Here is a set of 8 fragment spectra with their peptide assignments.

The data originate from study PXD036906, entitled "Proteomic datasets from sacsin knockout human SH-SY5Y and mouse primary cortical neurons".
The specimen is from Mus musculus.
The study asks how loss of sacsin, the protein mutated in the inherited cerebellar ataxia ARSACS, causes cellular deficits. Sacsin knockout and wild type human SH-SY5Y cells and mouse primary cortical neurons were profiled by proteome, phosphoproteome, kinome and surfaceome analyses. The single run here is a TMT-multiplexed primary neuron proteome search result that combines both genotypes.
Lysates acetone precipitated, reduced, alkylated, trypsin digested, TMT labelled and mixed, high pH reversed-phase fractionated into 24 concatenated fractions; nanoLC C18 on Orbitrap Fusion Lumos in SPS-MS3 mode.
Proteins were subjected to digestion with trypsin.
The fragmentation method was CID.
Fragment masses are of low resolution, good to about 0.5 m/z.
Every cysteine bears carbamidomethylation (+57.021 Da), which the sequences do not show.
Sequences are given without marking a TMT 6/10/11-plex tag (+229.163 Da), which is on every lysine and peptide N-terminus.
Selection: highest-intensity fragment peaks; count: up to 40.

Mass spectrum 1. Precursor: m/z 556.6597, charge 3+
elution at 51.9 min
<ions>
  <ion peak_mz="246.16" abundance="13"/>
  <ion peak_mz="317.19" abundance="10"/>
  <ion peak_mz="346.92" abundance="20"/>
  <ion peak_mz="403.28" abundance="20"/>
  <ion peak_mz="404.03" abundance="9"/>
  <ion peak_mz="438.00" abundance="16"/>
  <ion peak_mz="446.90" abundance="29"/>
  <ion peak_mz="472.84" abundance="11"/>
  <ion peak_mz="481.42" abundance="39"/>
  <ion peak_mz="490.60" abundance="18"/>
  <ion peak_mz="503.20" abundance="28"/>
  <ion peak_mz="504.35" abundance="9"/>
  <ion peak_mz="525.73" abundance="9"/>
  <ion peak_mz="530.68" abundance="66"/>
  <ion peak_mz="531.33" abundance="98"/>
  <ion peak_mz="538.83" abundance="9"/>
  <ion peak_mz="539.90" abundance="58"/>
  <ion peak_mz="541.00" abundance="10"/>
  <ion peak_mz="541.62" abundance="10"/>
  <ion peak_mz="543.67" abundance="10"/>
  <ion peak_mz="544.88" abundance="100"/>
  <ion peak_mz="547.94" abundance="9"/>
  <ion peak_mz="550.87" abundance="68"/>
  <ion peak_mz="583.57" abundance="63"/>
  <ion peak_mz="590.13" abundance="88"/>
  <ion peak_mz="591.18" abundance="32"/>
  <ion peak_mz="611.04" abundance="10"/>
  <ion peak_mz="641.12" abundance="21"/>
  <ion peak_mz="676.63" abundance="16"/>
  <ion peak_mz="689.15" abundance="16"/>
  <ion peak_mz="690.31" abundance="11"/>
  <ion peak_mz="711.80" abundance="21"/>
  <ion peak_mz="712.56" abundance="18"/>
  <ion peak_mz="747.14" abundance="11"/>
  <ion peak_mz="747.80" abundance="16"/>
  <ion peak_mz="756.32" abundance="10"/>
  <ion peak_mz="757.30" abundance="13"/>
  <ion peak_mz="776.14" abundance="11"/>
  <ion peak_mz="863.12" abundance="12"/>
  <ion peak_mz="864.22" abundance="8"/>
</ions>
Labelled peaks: 246.16 y2 +AR | 317.19 y3 +A | 503.20 y5 +DA | 590.13 y6 +S | 689.15 y7 +V | 776.14 y8 +S | 863.12 y9 +S | 544.88 y11++ +LL | 346.92 b4++ | 403.28 b5++ +L | 446.90 b6++ +S | 490.60 b7++ +S | 539.90 b8++ +V | 583.57 b9++ +S | 641.12 b10++ +D | 676.63 b11++ +A | 711.80 b12++ +A | 747.80 b13++ +A | 481.42 b7-H2O++ | 530.68 b8-H2O++ | 550.87 parent-H2O+++ | 504.35 y5 13C | 591.18 y6 13C | 864.22 y9 13C
Rank 1: HLVLLSSVSDAAAR, probability 0.99
Bonds covered: 11 of 13
Order not fixed by the main ion series: H1-V3

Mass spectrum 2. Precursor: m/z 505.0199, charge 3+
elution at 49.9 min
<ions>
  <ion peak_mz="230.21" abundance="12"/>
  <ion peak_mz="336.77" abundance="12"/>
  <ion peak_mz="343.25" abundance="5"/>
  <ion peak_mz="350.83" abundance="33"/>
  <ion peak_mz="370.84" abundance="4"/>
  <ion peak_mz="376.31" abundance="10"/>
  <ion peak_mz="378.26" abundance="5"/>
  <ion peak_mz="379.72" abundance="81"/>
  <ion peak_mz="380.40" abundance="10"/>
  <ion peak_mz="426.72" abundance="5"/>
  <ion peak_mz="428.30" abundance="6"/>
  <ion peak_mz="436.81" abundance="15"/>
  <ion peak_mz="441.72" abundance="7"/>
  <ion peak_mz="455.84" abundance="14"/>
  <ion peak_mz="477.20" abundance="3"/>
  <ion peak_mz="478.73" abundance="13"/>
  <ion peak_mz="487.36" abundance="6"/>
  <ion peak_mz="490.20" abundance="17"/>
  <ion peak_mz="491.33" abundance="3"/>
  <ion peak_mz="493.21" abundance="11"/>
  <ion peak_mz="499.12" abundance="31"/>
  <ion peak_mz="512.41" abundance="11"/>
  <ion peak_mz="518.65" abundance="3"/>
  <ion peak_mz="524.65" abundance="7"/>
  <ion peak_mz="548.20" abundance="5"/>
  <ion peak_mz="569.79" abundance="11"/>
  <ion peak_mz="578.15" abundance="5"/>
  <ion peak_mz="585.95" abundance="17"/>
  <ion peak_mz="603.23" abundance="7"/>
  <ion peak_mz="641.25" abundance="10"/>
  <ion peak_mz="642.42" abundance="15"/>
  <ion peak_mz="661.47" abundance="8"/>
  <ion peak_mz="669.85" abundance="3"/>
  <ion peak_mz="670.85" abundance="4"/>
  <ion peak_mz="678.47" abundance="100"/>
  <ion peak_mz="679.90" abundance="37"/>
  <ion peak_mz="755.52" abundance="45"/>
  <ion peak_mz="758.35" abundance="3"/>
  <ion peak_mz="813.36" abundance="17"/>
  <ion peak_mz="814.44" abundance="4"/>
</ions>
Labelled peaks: 376.31 y1 +K | 490.20 y2 +N | 603.23 y3 +L | 813.36 y5 +PL | 585.95 y6++ +K | 343.25 b1 +L | 350.83 b2++ +K | 455.84 b4++ +PL | 512.41 b5++ +L | 569.79 b6++ +N | 499.12 parent-H2O+++ | 491.33 y2 13C | 814.44 y5 13C
Rank 1: LKPLLNK, probability 0.98
Bonds covered: 5 of 6
Order not fixed by the main ion series: P3-L4

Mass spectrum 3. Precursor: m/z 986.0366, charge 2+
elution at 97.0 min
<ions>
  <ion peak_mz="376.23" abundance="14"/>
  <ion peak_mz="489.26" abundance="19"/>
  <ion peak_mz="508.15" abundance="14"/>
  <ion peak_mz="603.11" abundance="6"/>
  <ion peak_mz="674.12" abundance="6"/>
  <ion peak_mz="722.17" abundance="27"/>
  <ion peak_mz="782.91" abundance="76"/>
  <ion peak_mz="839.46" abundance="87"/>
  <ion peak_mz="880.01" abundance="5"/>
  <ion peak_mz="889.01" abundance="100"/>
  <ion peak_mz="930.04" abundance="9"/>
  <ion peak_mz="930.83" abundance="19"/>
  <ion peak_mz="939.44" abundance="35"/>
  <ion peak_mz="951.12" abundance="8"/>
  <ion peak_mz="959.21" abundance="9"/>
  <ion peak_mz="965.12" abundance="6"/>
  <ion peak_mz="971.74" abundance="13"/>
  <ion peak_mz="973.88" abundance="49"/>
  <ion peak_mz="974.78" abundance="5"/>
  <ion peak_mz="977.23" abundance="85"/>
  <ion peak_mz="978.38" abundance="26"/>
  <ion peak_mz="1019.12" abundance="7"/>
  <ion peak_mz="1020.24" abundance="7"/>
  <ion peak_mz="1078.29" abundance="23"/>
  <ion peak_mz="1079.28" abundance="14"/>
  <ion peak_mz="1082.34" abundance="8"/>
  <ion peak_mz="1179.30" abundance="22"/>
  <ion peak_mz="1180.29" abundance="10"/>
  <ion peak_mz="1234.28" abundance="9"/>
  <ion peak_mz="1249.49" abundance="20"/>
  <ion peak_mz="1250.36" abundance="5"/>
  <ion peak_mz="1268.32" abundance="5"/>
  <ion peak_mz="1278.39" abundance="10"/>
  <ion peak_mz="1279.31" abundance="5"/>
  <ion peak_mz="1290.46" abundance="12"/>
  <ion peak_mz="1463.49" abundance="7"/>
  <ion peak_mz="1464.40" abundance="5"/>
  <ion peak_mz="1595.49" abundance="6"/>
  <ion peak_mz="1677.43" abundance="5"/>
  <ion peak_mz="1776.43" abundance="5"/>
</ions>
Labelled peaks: 376.23 y1 +K | 489.26 y2 +L | 1249.49 y8 | 508.15 b2 +YD | 722.17 b4 +VD | 1082.34 b7 +TQM | 1268.32 b8 +W | 1595.49 b11 +TIL | 977.23 parent-H2O++
Rank 1: YDVDTQMWTILK, probability 0.99
Bonds covered: 6 of 11
Order not fixed by the main ion series: Y1-D2, V3-D4, T5-M7, T9-I10

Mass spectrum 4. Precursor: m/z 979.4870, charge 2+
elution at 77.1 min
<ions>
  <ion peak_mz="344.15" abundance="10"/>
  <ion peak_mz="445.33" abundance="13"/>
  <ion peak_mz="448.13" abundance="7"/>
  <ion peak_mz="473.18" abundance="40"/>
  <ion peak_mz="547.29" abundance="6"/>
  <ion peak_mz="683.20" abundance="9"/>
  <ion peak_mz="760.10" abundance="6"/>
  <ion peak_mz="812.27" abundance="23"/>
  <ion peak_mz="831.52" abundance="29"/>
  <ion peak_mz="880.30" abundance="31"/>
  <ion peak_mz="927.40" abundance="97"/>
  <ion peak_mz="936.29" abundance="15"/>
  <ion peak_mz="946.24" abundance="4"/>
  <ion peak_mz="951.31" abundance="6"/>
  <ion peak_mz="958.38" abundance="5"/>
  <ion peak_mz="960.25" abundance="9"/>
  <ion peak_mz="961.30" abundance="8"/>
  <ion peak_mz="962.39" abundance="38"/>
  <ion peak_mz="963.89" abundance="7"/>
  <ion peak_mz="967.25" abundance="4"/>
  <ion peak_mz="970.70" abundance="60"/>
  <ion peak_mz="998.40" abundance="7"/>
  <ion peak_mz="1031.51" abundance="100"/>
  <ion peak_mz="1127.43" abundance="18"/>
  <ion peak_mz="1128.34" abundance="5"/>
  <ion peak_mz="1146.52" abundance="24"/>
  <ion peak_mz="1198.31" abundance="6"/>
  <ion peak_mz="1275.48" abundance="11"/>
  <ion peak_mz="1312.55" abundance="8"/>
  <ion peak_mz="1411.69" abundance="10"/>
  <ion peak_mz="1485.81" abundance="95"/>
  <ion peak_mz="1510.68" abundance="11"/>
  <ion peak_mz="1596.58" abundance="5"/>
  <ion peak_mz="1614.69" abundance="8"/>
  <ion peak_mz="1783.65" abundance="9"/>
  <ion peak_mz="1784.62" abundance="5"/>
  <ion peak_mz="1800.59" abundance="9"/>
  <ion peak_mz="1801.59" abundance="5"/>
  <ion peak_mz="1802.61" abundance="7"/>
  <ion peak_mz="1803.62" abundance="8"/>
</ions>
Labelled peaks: 448.13 y4 | 547.29 y5 +V | 831.52 y8 +ANV | 960.25 y9 +E | 1031.51 y10 +A | 1146.52 y11 +D | 1275.48 y12 +E | 1485.81 y14 +PL | 1614.69 y15 +E | 344.15 b1 +N | 473.18 b2 +E | 683.20 b4 +PL | 812.27 b5 +E | 927.40 b6 +D | 998.40 b7 +A | 1127.43 b8 +E | 1312.55 b10 +AN | 1411.69 b11 +V | 1510.68 b12 +V | 1783.65 b15 +GSE | 1596.58 y15-H2O | 445.33 a2 | 970.70 parent-H2O++ | 1128.34 b8 13C | 1784.62 b15 13C
Rank 1: NEPLEDAEANVVGSER, probability 0.99
Bonds covered: 11 of 15
Order not fixed by the main ion series: P3-L4, A9-N10, G13-E15

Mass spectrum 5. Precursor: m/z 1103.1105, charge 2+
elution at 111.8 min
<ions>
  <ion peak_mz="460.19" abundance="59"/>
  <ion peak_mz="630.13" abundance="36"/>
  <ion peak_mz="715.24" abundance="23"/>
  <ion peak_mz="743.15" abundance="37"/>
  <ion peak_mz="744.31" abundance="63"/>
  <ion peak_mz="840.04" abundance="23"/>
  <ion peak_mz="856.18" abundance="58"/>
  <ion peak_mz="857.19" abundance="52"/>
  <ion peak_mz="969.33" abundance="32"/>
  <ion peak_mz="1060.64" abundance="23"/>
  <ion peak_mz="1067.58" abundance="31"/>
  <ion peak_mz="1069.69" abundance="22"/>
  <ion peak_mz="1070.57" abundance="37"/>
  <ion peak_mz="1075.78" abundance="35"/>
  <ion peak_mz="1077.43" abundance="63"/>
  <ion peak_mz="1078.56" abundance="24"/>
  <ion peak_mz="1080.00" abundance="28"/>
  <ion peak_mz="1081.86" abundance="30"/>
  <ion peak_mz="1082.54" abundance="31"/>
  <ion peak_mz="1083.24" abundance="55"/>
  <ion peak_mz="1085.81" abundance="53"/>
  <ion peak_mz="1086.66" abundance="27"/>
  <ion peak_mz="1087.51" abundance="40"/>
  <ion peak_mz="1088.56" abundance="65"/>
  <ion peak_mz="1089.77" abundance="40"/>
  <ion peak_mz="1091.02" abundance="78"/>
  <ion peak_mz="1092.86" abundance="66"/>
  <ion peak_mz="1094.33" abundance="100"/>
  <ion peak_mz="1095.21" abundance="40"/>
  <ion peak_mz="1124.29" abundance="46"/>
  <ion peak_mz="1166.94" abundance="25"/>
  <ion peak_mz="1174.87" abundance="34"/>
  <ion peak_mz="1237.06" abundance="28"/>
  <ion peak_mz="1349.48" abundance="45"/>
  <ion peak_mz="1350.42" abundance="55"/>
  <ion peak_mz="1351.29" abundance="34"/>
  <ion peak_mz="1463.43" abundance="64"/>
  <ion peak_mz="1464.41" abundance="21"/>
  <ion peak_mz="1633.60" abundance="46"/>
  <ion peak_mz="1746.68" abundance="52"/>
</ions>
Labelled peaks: 1349.48 y11 | 460.19 b2 +DD | 630.13 b4 +IG | 743.15 b5 +I | 856.18 b6 +I | 969.33 b7 +L | 1082.54 b8 +I | 715.24 a5 | 1094.33 parent-H2O++
Rank 1: DDIGIILINQYIAEMVR, probability 0.90
Bonds covered: 6 of 16
Order not fixed by the main ion series: D1-D2, I3-G4, N9-R17

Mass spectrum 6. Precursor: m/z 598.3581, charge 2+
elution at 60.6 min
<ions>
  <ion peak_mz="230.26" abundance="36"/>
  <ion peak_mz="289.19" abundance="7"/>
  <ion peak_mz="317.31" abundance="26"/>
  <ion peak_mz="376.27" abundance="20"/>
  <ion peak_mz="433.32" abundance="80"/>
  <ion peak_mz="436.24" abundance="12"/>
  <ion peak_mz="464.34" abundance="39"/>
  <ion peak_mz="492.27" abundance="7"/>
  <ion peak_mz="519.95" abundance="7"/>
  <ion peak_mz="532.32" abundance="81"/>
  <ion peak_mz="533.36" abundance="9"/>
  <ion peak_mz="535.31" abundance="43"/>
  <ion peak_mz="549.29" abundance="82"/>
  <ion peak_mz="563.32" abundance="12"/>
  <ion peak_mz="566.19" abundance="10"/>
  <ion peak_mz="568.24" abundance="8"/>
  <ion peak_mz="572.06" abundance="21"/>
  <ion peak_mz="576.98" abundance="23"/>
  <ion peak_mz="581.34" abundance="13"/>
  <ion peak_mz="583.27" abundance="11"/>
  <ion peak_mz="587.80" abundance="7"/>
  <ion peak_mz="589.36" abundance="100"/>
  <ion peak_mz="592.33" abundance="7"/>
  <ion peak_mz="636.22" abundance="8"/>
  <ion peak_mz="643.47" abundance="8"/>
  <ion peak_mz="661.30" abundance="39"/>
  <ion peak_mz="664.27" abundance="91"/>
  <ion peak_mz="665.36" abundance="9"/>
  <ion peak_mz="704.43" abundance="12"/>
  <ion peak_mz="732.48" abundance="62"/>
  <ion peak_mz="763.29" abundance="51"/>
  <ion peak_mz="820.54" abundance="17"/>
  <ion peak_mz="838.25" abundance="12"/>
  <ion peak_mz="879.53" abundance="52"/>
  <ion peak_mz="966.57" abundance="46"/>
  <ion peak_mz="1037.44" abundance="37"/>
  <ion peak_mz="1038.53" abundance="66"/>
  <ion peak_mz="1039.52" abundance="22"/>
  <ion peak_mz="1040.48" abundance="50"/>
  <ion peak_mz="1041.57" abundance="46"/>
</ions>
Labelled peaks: 376.27 y1 +K | 433.32 y2 +G | 532.32 y3 +V | 661.30 y4 +E | 732.48 y5 +A | 879.53 y6 +F | 317.31 b1 +S | 464.34 b2 +F | 535.31 b3 +A | 664.27 b4 +E | 763.29 b5 +V | 820.54 b6 +G | 643.47 y4-H2O | 289.19 a1 | 436.24 a2 | 589.36 parent-H2O++ | 533.36 y3 13C | 665.36 b4 13C
Rank 1: SFAEVGK, probability 0.99
Bonds covered: 6 of 6
Order not fixed by the main ion series: none

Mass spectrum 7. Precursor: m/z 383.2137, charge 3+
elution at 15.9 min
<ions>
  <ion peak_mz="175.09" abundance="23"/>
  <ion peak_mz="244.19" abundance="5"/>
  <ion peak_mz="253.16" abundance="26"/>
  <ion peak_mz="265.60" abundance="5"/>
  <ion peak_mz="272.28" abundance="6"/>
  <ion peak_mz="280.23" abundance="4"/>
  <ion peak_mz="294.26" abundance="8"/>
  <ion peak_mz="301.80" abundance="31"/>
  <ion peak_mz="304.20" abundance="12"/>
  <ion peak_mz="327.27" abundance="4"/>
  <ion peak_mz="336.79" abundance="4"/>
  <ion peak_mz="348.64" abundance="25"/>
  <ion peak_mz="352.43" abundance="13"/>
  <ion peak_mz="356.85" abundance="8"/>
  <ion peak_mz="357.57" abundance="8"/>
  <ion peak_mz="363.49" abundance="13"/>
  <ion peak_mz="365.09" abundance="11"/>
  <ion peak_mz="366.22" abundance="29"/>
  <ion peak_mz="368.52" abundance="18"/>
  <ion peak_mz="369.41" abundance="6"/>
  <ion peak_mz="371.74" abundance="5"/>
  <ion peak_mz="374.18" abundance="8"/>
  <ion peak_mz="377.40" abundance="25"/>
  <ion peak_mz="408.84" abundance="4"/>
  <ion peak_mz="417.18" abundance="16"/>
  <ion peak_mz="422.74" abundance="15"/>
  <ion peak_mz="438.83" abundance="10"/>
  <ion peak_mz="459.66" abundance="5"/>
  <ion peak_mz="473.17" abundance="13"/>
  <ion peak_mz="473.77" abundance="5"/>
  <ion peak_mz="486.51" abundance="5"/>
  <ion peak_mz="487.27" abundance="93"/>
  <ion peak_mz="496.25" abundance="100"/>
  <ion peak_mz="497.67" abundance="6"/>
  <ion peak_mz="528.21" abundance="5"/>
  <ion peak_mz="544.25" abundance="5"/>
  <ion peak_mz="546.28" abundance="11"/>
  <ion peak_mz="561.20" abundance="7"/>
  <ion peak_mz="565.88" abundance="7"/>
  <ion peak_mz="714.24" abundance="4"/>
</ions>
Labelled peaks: 175.09 y1 +R | 304.20 y2 +E | 417.18 y3 +L | 546.28 y4 +E | 244.19 b2++ +TR | 301.80 b3++ +D | 366.22 b4++ +E | 422.74 b5++ +L | 528.21 y4-H2O | 487.27 b2 or b6++ | 377.40 parent-H2O+++
Rank 1: TRDELER, probability 0.99
Bonds covered: 5 of 6
Order not fixed by the main ion series: T1-R2

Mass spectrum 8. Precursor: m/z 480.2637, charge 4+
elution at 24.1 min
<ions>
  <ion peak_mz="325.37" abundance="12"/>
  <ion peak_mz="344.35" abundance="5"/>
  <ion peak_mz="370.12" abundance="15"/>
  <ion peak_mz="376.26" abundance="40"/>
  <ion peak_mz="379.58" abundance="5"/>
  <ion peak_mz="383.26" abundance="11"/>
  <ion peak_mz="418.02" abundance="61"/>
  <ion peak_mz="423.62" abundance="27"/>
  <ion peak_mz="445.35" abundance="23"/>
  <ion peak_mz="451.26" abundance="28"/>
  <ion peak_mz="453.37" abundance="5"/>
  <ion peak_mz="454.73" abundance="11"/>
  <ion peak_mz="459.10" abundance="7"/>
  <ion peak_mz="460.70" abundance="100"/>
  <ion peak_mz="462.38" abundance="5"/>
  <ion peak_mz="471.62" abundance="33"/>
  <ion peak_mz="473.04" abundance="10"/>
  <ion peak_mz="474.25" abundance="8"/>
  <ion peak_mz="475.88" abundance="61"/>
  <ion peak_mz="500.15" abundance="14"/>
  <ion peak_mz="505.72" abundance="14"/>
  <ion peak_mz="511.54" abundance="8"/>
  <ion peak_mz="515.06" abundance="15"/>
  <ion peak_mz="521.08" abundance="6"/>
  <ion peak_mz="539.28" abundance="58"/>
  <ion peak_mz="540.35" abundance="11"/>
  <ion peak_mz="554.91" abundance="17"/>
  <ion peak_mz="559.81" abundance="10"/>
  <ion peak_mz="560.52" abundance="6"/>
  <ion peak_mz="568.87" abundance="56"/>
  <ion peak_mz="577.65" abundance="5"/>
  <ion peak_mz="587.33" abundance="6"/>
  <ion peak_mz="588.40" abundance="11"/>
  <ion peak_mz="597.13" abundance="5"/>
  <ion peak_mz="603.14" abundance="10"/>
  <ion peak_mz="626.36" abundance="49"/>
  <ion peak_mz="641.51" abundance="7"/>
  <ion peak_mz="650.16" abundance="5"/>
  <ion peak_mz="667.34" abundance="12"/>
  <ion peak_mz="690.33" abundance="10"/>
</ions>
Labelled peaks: 376.26 y1 +K | 539.28 y2 +Y | 667.34 y3 +Q | 383.26 b4++ | 500.15 b6++ +FS | 568.87 b7++ +H | 626.36 b8++ +D | 418.02 b8+++ | 690.33 b9++ +Q | 515.06 b10+++ +Y | 559.81 b7-H2O++ | 460.70 y5++ or b9+++ | 475.88 parent-H2O++++ | 540.35 y2 13C
Rank 1: RHLEFSHDQYK, probability 0.99
Bonds covered: 6 of 10
Order not fixed by the main ion series: R1-E4, F5-S6